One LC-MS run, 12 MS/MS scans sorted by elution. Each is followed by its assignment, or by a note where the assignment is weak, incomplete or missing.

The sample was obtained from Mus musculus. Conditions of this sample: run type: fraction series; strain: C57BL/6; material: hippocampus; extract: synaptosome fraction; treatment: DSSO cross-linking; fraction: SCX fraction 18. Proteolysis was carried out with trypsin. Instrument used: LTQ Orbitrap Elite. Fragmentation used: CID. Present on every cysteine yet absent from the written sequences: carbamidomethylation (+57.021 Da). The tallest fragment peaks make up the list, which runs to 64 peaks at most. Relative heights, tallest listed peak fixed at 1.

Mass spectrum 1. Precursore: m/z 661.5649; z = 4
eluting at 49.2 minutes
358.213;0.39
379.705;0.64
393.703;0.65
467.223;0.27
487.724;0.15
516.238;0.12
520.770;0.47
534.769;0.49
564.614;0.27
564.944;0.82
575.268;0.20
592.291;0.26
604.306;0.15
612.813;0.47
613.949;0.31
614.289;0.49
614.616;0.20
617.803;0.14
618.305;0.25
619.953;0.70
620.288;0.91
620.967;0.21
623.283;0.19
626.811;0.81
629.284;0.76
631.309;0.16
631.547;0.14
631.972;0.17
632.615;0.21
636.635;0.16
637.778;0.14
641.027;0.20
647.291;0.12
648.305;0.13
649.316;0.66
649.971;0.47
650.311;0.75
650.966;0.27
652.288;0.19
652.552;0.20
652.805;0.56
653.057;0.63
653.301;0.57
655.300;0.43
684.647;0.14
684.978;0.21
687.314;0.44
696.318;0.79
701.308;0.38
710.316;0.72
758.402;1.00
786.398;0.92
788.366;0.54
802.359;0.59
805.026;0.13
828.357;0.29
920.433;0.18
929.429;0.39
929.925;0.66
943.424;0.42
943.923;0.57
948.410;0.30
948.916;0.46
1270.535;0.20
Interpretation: GAHAHSGPTSAGSSSVPS[Formyl]PGQPGSPSVSK
Conf.: very low
Close rivals: GAHAHSGPTSAGSS[Formyl]SVPSPGQPGSPSVSK, very low; GAHAHSGPTSAGSSS[Formyl]VPSPGQPGSPSVSK, very low; GAHAHSGPTSAGS[Formyl]SSVPSPGQPGSPSVSK, very low
Fragment ions (top candidate): 758.402 y8, 379.705 y8^2, 520.770 y11^2, 626.811 y13^2, 487.724 b11^2, 516.238 b12^2, 696.318 b16^2, 802.359 b18^2, 943.424 b21^2, 629.284 b21^3, 617.803 y13-18^2, 637.778 b15-18^2, 687.314 b16-18^2, 943.923 b21^2 M+1

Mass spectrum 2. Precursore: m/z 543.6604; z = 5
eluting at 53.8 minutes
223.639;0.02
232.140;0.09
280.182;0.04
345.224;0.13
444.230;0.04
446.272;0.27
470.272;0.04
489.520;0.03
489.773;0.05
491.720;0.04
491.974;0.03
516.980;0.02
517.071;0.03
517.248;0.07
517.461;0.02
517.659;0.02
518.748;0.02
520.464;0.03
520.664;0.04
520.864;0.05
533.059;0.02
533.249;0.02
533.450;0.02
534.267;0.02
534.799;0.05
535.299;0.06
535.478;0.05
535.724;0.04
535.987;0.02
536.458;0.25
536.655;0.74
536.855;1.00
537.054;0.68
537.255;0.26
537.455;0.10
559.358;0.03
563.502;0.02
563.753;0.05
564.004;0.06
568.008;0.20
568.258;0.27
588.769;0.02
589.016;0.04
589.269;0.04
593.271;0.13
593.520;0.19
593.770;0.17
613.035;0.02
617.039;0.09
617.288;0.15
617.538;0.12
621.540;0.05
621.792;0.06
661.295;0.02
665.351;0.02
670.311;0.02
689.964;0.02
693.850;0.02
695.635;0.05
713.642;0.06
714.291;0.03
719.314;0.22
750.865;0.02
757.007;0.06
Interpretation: no reliable match

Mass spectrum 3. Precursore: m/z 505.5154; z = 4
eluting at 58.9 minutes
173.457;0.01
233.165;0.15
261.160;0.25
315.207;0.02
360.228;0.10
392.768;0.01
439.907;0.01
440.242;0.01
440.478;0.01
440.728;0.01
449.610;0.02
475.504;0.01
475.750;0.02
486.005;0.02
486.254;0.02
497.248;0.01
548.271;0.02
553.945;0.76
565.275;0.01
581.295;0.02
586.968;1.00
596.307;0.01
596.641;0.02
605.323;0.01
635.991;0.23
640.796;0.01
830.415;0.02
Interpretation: IFVPARNNMQSGVN[Deamidated]NTKK
Conf.: very low
Close rivals: IFVPARNNMQSGVNN[Deamidated]TKK, very low
Fragment ions (top candidate): 605.323 y5, 830.415 y15^2, 553.945 y15^3, 586.968 y16^3, 440.478 y16^4, 635.991 y17^3, 261.160 b2, 360.228 b3, 233.165 a2, 440.728 y16^4 M+1

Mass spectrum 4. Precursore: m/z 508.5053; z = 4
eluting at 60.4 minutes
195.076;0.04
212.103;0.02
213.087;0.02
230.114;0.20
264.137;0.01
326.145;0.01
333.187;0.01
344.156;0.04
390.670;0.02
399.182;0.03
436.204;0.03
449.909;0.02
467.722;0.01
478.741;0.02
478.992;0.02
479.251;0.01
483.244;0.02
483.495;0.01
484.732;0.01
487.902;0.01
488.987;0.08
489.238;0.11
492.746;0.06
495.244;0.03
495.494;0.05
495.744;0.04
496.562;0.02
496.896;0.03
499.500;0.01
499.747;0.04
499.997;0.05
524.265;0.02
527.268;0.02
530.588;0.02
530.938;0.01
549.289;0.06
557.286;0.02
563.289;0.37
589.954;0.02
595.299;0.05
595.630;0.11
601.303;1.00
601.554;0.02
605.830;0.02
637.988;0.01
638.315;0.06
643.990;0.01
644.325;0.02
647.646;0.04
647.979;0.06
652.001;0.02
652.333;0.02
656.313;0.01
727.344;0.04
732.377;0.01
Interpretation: TQNPQN[Deamidated]HLLLSQEGHSAR
Conf.: medium
Close rivals: TQNPQ[Deamidated]NHLLLSQEGHSAR, very low
Fragment ions (top candidate): 333.187 y3, 527.268 y5, 264.137 y5^2, 656.313 y6, 436.204 y8^2, 492.746 y9^2, 549.289 y10^2, 605.830 y11^2, 449.909 y12^3, 530.938 y14^3, 563.289 y15^3, 601.303 y16^3, 643.990 y17^3, 483.244 y17^4, 230.114 b2, 344.156 b3, 467.722 b8^2, 524.265 b9^2, 212.103 b2-18, 213.087 b2-17, 326.145 b3-18, 483.495 y17^4 M+1, 644.325 y17^3 M+1

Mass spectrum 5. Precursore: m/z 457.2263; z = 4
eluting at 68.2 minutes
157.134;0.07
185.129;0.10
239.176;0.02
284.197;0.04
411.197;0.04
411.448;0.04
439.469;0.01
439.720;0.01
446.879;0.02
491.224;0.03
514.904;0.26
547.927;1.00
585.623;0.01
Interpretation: ALVADS[Formyl]HPESERISMR
Conf.: very low
Close rivals: ALVADSHPES[Formyl]ERISMR, very low; ALVADSHPESERIS[Formyl]MR, very low
Fragment ions (top candidate): 491.224 y12^3, 514.904 y13^3, 547.927 y14^3, 411.197 y14^4, 585.623 y15^3, 439.469 y15^4, 185.129 b2, 284.197 b3, 157.134 a2, 411.448 y14^4 M+1, 439.720 y15^4 M+1

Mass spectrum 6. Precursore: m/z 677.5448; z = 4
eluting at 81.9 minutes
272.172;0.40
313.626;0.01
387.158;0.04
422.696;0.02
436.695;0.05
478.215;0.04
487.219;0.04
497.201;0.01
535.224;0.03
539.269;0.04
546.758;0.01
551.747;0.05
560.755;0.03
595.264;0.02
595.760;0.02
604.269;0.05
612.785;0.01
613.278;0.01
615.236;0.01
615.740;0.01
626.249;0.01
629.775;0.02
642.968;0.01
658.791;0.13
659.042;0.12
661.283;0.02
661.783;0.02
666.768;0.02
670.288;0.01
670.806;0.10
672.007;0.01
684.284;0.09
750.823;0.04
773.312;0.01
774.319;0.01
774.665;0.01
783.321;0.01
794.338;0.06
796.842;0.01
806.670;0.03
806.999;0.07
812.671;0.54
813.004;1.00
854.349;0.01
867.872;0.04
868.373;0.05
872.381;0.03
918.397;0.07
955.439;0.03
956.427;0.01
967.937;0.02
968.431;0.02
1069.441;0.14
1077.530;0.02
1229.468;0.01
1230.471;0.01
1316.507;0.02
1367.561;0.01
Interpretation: [Carbamyl]-RCHEFVTFSCPGADKGPDTDDPR
Conf.: low
Fragment ions: 272.172 y2, 670.806 y13^2, 750.823 y14^2, 794.338 y15^2, 867.872 y16^2, 967.937 y18^2, 497.201 b3, 626.249 b4, 313.626 b4^2, 773.312 b5, 387.158 b5^2, 872.381 b6, 436.695 b6^2, 487.219 b7^2, 560.755 b8^2, 604.269 b9^2, 1367.561 b10, 684.284 b10^2, 796.842 b13^2, 854.349 b14^2, 918.397 b15^2, 774.319 b20^3, 812.671 b21^3, 613.278 y12-18^2, 478.215 b7-18^2, 551.747 b8-18^2, 595.264 b9-18^2, 595.760 b9-17^2, 813.004 b21^3 M+1, 868.373 y16^2 M+1, 968.431 y18^2 M+1

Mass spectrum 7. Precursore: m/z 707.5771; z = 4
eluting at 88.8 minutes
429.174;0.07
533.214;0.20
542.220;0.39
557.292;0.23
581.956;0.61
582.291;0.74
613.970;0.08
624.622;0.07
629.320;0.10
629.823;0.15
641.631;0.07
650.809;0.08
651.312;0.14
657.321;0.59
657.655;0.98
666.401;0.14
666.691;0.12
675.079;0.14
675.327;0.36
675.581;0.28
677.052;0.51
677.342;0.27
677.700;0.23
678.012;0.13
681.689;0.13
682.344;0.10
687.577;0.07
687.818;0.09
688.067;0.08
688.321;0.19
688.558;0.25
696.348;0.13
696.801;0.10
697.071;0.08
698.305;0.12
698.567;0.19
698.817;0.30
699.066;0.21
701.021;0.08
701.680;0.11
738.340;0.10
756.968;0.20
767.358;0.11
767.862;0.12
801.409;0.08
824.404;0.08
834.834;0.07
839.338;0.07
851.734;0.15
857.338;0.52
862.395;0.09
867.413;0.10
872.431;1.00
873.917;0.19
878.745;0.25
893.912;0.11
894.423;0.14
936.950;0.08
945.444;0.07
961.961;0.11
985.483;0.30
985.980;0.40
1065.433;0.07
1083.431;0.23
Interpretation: CLAGHCGTPEPIVNGHINGENFNYR isolated at M+1
Conf.: low
Fragment ions: 767.358 y13^2, 872.431 y15^2, 581.956 y15^3, 936.950 y16^2, 985.483 y17^2, 657.321 y17^3, 851.734 y23^3, 857.338 b8, 429.174 b8^2, 1083.431 b10, 542.220 b10^2, 533.214 b10-18^2, 687.818 b13-18^2, 582.291 y15^3 M+1, 657.655 y17^3 M+1, 688.321 b13-18^2 M+1, 767.862 y13^2 M+1, 985.980 y17^2 M+1

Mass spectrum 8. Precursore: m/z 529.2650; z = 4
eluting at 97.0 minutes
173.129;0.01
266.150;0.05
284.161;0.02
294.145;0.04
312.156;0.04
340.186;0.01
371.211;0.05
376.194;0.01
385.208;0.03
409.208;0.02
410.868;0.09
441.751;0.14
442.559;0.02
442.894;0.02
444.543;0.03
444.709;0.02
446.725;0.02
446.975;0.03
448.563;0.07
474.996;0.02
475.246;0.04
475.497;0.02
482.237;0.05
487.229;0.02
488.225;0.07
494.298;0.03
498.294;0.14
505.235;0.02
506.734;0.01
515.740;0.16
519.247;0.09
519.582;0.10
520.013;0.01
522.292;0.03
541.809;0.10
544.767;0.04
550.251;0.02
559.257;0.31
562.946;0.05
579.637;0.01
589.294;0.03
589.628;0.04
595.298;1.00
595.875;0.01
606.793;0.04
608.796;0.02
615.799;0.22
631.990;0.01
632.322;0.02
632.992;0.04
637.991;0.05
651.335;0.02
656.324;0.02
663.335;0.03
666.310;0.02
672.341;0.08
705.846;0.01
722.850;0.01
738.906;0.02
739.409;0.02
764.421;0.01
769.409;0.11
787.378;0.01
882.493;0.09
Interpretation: ESLPIELDQLSGRGSCHSK isolated at M+1
Conf.: high
Elemental formula: C87H145N27O32S
Cleavages seen: 10 of 18
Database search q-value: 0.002
Residues whose order the peaks leave open: E1-S2, G12-K19
Fragment ions: 444.709 y8^2, 488.225 y9^2, 544.767 y10^2, 608.796 y11^2, 666.310 y12^2, 444.543 y12^3, 722.850 y13^2, 482.237 y13^3, 787.378 y14^2, 562.946 y15^3, 595.298 y16^3, 446.725 y16^4, 632.992 y17^3, 474.996 y17^4, 312.156 b3-18, 409.208 b4-18, 522.292 b5-18, 651.335 b6-18, 764.421 b7-18, 340.186 internal PIE, 446.975 y16^4 M+1, 475.246 y17^4 M+1, 475.497 y17^4 M+2

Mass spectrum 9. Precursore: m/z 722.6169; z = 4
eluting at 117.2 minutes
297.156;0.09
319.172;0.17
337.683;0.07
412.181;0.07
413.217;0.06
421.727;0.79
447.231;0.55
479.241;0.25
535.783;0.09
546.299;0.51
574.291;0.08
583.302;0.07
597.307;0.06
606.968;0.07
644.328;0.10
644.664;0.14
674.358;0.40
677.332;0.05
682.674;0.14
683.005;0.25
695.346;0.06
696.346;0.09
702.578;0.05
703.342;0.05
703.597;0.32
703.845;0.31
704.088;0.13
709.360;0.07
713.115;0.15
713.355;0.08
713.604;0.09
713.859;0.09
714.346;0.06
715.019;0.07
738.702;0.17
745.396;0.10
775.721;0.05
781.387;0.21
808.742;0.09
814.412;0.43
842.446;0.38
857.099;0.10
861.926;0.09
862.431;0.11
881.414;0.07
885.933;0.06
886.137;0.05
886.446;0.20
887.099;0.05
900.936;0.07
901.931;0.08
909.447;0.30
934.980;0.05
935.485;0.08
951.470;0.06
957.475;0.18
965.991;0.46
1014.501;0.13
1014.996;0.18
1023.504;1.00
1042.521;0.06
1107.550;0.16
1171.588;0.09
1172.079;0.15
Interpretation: VHTLASNGANSIWEHSLLDPAQVQSGR
Conf.: fairly high
Elemental formula: C124H195N39O41
Error: +0.4 ppm
Cleavages seen: 9 of 26
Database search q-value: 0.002
Residues whose order the peaks leave open: V1-I12, W13-L17, S25-R27
Fragment ions: 319.172 y3, 447.231 y4, 546.299 y5, 674.358 y6, 337.683 y6^2, 745.396 y7, 842.446 y8, 421.727 y8^2, 957.475 y9, 479.241 y9^2, 535.783 y10^2, 861.926 y15^2, 583.302 b12^2, 909.447 b17^2, 965.991 b18^2, 644.328 b18^3, 1023.504 b19^2, 682.674 b19^3, 715.019 b20^3, 1107.550 b21^2, 738.702 b21^3, 1171.588 b22^2, 781.387 b22^3, 814.412 b23^3, 857.099 b24^3, 413.217 y8-17^2, 574.291 b12-18^2, 900.936 b17-17^2, 1014.501 b19-18^2, 1014.996 b19-17^2, 297.156 internal PAQ, 412.181 internal DPAQ, 644.664 b18^3 M+1, 683.005 b19^3 M+1, 862.431 y15^2 M+1

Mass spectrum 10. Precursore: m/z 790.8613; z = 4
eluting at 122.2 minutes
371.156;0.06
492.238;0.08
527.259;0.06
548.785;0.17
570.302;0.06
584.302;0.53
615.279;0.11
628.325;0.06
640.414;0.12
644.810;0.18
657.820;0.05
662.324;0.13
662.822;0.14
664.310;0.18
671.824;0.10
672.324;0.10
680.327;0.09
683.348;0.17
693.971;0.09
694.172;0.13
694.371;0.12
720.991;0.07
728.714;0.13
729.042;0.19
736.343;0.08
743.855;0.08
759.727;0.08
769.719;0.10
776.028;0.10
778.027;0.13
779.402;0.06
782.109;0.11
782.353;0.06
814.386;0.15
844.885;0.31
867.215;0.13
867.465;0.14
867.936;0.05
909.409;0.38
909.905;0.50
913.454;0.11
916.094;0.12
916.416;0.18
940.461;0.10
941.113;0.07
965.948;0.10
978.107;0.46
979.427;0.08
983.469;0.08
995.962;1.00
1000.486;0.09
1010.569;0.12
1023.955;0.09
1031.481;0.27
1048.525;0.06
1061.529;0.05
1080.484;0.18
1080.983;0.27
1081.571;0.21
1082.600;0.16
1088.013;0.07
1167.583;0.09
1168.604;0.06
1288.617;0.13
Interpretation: LNWDDRTVNDLEDSYGQQWTYEQRK isolated at M+1
Conf.: low
Close rivals: LNWDDRTVN[Deamidated]DLEDSYGQQWTYEQRK, very low
Fragment ions (top candidate): 662.324 y10^2, 743.855 y11^2, 844.885 y13^2, 909.409 y14^2, 965.948 y15^2, 1080.484 y17^2, 978.107 y23^3, 1000.486 b8, 615.279 b10^2, 671.824 b11^2, 736.343 b12^2, 782.353 b6-18, 662.822 b11-18^2, 909.905 b15-18^2, 672.324 b11^2 M+1, 1080.983 y17^2 M+1

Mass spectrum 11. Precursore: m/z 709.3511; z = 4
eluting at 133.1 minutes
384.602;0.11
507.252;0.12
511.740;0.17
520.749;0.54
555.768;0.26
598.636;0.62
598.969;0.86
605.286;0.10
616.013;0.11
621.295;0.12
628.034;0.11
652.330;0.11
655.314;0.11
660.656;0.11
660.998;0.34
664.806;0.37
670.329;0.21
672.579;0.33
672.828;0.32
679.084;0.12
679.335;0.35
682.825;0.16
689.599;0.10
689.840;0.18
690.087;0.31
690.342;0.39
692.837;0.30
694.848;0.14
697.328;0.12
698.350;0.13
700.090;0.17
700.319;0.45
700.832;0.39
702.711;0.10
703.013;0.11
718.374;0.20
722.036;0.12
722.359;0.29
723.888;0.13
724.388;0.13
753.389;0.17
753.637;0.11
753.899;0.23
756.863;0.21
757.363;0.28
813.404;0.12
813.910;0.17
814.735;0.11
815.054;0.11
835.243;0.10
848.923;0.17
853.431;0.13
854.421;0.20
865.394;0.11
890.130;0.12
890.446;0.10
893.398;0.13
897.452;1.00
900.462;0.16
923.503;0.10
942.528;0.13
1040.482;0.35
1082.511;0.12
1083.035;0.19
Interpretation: QRQQEPSWPALLASMGESSPAAQAHR isolated at M+1
Conf.: fairly high
Elemental formula: C120H189N39O39S
Cleavages seen: 10 of 25
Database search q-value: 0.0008
Residues whose order the peaks leave open: Q1-E5, P6-S7, G16-R26
Fragment ions: 555.768 y11^2, 621.295 y12^2, 664.806 y13^2, 700.319 y14^2, 756.863 y15^2, 813.404 y16^2, 848.923 y17^2, 897.452 y18^2, 598.636 y18^3, 660.656 y19^3, 722.036 y21^3, 670.329 b5, 854.421 b7, 1040.482 b8, 520.749 b8^2, 753.389 b13^2, 511.740 b8-18^2, 652.330 b11-18^2, 853.431 b15-18^2, 1082.511 b20-17^2, 598.969 y18^3 M+1, 757.363 y15^2 M+1, 813.910 y16^2 M+1

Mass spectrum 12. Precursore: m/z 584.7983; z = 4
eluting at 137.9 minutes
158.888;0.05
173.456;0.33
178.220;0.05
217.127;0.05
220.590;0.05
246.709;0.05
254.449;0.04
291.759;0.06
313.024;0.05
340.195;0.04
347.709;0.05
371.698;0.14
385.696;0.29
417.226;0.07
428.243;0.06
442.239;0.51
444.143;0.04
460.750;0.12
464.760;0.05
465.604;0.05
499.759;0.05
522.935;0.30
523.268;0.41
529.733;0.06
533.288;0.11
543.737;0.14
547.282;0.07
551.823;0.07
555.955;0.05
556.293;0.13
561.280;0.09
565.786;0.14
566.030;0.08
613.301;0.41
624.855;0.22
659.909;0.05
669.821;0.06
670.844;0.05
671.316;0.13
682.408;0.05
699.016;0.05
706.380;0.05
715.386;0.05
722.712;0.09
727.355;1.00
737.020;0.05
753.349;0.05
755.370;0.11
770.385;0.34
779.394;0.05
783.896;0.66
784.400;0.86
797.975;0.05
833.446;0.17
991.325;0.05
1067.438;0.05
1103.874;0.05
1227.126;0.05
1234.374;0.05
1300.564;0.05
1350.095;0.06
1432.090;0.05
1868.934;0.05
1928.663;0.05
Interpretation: KPVADCVIS[Formyl]IPSFFTDAERR
Conf.: low
Fragment ions: 613.301 y10^2, 727.355 y12^2, 783.896 y13^2, 522.935 y13^3, 555.955 y14^3, 671.316 b6, 770.385 b7, 385.696 b7^2, 442.239 b8^2, 556.293 b10^2, 547.282 b10-18^2, 779.394 precursor^3, 523.268 y13^3 M+1, 784.400 y13^2 M+1